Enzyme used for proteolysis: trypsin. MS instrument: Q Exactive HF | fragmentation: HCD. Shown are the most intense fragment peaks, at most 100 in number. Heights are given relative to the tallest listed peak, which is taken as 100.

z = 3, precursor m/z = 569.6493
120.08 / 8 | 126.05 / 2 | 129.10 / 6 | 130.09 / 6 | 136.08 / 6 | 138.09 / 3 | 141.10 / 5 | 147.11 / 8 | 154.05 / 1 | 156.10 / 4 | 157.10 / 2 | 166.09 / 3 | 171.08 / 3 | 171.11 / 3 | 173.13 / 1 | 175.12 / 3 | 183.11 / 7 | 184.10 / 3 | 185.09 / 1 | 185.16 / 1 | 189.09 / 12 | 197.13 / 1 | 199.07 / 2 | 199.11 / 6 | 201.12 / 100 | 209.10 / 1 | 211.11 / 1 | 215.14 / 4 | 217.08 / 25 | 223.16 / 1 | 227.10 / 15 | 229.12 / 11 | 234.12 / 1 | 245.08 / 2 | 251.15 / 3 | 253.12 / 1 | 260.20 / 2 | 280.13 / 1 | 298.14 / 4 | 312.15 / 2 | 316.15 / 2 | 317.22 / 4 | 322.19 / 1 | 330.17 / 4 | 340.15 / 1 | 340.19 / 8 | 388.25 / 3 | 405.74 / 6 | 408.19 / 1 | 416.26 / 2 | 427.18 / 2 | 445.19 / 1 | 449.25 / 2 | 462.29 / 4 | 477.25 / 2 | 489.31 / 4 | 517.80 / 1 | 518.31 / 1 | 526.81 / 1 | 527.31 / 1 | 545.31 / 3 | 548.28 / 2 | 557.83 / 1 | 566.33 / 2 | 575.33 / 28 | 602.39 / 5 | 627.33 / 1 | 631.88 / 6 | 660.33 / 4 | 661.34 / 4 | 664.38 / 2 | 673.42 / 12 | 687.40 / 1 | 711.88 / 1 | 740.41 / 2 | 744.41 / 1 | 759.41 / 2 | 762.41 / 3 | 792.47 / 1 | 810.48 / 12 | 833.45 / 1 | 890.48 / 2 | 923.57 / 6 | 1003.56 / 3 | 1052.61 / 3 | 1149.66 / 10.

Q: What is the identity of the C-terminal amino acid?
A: Lysine, K.

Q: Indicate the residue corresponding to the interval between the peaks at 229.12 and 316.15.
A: The difference is 87.03, which corresponds to serine (S), residue mass 87.03.

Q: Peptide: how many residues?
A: 16 amino acid residues.

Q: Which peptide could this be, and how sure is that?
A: DLSELPELHALTAGLK (prob. 99%)

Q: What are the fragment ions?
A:
y1-H2O	129.10
y1-NH3	130.09
y1	147.11
int. GL	171.11
int. SE-CO	189.09
int. LT-H2O	197.13
int. SE-H2O	199.07
int. PE-CO	199.11
a2	201.12
int. HA	209.10
b2-H2O	211.11
int. LT	215.14
int. SE	217.08
int. LH-CO	223.16
int. PE	227.10
b2	229.12
int. LH	251.15
y2	260.20
b3-H2O	298.14
int. LSE-H2O	312.15
b3	316.15
y3	317.22
int. LHA	322.19
int. LSE	330.17
int. ELP	340.19
y4	388.25
y8++	405.74
b4-H2O	427.18
b4	445.19
y9++	462.29
int. PELH	477.25
y5	489.31
y10-H2O++	517.80
y10-H2O++ iso1	518.31
y10++	526.81
y10++ iso1	527.31
int. PELHA	548.28
y11-H2O++	566.33
y11++	575.33
y6	602.39
y12++	631.88
y7	673.42
y13-H2O++	687.40
y8-H2O	792.47
y8	810.48
y9	923.57
y10	1052.61
y11	1149.66

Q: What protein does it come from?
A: Peroxisomal acyl-coenzyme A oxidase 1 (Acox1, Q9R0H0), residues 363 to 378 (shared; other genes: 2).